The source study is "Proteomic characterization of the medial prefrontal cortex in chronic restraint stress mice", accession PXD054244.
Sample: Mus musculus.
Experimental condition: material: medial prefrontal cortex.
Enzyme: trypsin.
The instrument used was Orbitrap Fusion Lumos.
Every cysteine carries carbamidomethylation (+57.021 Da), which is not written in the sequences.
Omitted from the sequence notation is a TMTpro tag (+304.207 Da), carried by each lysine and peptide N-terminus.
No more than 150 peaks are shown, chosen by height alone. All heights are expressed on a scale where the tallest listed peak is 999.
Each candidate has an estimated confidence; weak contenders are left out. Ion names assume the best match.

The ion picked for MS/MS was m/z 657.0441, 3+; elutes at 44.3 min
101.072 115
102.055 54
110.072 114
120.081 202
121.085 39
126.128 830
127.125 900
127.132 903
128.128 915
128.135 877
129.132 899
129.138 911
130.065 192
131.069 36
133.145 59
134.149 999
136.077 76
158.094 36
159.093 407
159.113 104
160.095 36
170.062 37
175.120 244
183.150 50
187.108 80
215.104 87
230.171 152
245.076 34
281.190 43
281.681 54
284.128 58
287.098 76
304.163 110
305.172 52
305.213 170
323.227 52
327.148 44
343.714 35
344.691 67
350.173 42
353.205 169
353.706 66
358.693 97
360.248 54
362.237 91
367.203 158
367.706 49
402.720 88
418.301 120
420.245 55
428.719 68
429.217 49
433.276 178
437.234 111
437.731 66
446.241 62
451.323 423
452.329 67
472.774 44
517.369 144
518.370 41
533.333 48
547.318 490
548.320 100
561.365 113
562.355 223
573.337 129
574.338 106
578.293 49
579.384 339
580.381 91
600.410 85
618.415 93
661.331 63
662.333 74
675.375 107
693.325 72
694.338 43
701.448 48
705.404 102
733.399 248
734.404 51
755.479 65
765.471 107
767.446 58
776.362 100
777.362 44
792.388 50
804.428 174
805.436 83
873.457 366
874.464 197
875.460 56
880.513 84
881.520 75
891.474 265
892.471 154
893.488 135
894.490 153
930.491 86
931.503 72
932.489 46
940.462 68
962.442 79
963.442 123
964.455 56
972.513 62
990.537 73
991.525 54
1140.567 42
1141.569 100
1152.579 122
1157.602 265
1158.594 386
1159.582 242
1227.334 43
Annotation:
451.323: y1 +K
579.384: y2 +Q
880.513: y5 +DSV
433.276: b1 +Q
547.318: b2 +N
733.399: b3 +W
804.428: b4 +A
891.474: b5 +S
990.537: b6 +V
562.355: y2-NH3
281.681: y2-NH3++
873.457: b5-H2O
705.404: a3
101.072: imm(Q)
159.093: imm(W)
126.128: reporter
127.125: reporter
127.132: reporter
128.128: reporter
128.135: reporter
129.132: reporter
129.138: reporter
133.145: reporter
134.149: reporter
160.095: imm(W) 13C
452.329: y1 13C
548.320: b2 13C
734.404: b3 13C
805.436: b4 13C
874.464: b5-H2O 13C
875.460: b5-H2O 13C2
881.520: y5 13C
892.471: b5 13C
Best match: QNWASVVDSVQK
Probability correct: 0.99
Molecular formula: C75[13C]14H143N19[15N]4O26; Mass error: +9.1 ppm; Bonds covered: 9 of 11; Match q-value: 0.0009; Source protein: Golgin subfamily A member 4 (Golga4, Q91VW5); Location: 1840-1851